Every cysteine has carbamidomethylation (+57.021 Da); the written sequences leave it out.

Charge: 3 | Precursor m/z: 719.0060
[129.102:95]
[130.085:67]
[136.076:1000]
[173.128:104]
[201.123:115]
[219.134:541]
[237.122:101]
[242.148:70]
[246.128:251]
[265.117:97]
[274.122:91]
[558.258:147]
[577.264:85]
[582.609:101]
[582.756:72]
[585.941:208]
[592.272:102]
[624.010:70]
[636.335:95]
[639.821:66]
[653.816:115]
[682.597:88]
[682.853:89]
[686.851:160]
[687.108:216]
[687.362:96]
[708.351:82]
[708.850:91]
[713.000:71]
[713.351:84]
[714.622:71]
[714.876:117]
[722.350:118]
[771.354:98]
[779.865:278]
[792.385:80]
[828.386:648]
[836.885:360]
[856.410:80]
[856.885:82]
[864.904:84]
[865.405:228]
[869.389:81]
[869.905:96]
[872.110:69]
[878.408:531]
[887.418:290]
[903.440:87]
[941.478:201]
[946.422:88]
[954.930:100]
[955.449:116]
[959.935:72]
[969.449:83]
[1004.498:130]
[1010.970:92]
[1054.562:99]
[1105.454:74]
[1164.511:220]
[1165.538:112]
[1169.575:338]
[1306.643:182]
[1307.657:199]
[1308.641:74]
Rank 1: GDAVRDVDIIDHHDNTYTV
Confidence: 99%
Modifications: none
Monoisotopic mass: 2153.9978 Da
Mass error: -0.7 ppm
Bonds covered: 12 of 18
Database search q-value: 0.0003
Protein match: Filamin-A (FLNA, P21333)
Species: Homo sapiens
Peak assignments:
136.08 → imm Y
201.12 → y2-H2O+
219.13 → y2+
237.12 → internal TY-CO
265.12 → internal TY
653.82 → b12++
713.00 → precursor-H2O+++
713.35 → b7+
722.35 → b13++
771.35 → y13++
779.87 → b14++
828.39 → b8+
836.89 → b15++
878.41 → b16-H2O++
887.42 → b16++
941.48 → b9+
959.94 → b17-H2O++
1010.97 → b18-NH3++
1054.56 → b10+
1169.58 → b11+
1306.64 → b12+
1307.66 → b12+ isotope

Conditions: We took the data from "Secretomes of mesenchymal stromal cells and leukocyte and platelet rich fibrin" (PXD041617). Source organism: Homo sapiens. Conditioned media (48 h supplement-free culture or L-PRF), 3 kDa ultrafiltration, BCA assay, 10 µg protein trypsin digested; 0.5 µg peptides on Ultimate 3000 nano-LC with Orbitrap Exploris 480, label-free quantitation. Experimental condition: material: L-PRF conditioned medium; extract: conditioned medium, 3 kDa ultrafiltration. The digestion used trypsin. Which fragmentation method? HCD.